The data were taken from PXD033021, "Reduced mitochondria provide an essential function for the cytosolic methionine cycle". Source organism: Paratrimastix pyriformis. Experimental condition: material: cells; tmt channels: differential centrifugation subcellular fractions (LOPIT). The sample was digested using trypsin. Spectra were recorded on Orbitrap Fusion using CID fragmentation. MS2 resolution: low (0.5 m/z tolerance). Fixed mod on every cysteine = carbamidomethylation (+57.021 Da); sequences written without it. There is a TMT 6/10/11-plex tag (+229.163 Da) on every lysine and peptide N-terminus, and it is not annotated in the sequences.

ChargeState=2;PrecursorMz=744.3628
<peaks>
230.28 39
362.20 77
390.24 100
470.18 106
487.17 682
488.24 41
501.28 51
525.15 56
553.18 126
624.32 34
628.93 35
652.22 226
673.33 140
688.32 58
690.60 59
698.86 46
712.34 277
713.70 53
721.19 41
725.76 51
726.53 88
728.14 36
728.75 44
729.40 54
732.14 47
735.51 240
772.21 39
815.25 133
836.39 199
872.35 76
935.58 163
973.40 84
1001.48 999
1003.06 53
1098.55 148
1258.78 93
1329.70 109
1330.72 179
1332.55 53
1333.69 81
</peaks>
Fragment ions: [(487.17, "y4"), (673.33, "y6"), (836.39, "y7"), (935.58, "y8"), (553.18, "b2"), (652.22, "b3"), (815.25, "b4"), (872.35, "b5"), (1001.48, "b6"), (470.18, "y4-NH3"), (362.20, "a1"), (525.15, "a2"), (624.32, "a3"), (973.40, "a6"), (390.24, "y3 or b1"), (1098.55, "y9 or b7"), (735.51, "precursor-H2O^2"), (488.24, "y4 M+1")]
What it could be:
1. CYVYGEPSQR - 99%
Modifications: only the fixed ones
Molecular formula: C62[13C]4H99N16[15N]O20S
Calculated monoisotopic mass: 1486.7078 Da
Intensity explained: 70%
Backbone bonds with an ion: 5 of 9
Observed mass: 1486.711 Da
Peptide ends: one end was not made by the enzyme